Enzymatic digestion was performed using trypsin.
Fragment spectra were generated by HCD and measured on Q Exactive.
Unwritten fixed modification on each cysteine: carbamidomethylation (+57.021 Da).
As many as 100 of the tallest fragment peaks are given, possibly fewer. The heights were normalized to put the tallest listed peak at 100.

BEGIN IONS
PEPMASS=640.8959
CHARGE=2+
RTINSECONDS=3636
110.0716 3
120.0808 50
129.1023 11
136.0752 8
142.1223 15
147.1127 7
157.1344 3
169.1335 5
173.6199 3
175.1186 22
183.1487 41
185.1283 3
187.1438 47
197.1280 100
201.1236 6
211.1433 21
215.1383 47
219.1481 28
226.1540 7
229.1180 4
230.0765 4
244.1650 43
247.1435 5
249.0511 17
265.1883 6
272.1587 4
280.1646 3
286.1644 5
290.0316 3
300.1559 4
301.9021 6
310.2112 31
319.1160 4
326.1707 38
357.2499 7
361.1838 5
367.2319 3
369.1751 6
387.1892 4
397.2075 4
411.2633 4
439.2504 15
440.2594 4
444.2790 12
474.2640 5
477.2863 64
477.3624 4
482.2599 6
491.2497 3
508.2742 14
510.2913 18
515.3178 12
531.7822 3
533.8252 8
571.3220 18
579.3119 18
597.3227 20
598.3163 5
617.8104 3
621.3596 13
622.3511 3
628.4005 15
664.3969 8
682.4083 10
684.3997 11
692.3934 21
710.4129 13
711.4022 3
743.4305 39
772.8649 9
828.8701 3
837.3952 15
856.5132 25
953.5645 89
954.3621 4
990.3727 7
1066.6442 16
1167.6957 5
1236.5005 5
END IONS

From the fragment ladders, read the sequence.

Precursor m/z 640.8959 at 2+ works out to 1279.777 Da neutral mass.

Here is the y series, read from the C-terminus and starting from water plus a proton (19.018):
y1 147.1127: +128.0949 = K
y2 244.1650: +97.0523 = P
y3 357.2499: +113.0849 = L/I
y4 444.2790: +87.0291 = S
y5 515.3178: +71.0388 = A
y6 628.4005: +113.0827 = L/I
y7 743.4305: +115.0300 = D
y8 856.5132: +113.0827 = L/I
y9 953.5645: +97.0513 = P
y10 1066.6442: +113.0797 = L/I
y11 1167.6957: +101.0515 = T
From: last y ion; to: whole peptide (MH+); difference: 113.09 = L/I

So the match is ITLPLDLASLPK, and its mass works out to 1279.775 Da. Telling L from I takes more than these masses.

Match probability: 0.99
Peak labels:
m/z 129.1023: y1-H2O+
m/z 147.1127: y1+
m/z 157.1344: int(LA-CO)
m/z 183.1487: int(LP-CO)
m/z 185.1283: int(LA)
m/z 187.1438: a2+
m/z 197.1280: b2-H2O+
m/z 201.1236: int(SL)
m/z 211.1433: int(LP)
m/z 215.1383: b2+
m/z 226.1540: y2-H2O+
m/z 229.1180: int(LD)
m/z 244.1650: y2+
m/z 272.1587: int(LAS)
m/z 300.1559: int(DLA)
m/z 310.2112: b3-H2O+
m/z 326.1707: int(PLD)
m/z 357.2499: y3+
m/z 387.1892: int(DLAS)
m/z 444.2790: y4+
m/z 477.2863: y9++
m/z 510.2913: int(PLDLA)
m/z 515.3178: y5+
m/z 533.8252: y10++
m/z 597.3227: int(PLDLAS)
m/z 628.4005: y6+
m/z 743.4305: y7+
m/z 856.5132: y8+
m/z 953.5645: y9+
m/z 1066.6442: y10+
m/z 1167.6957: y11+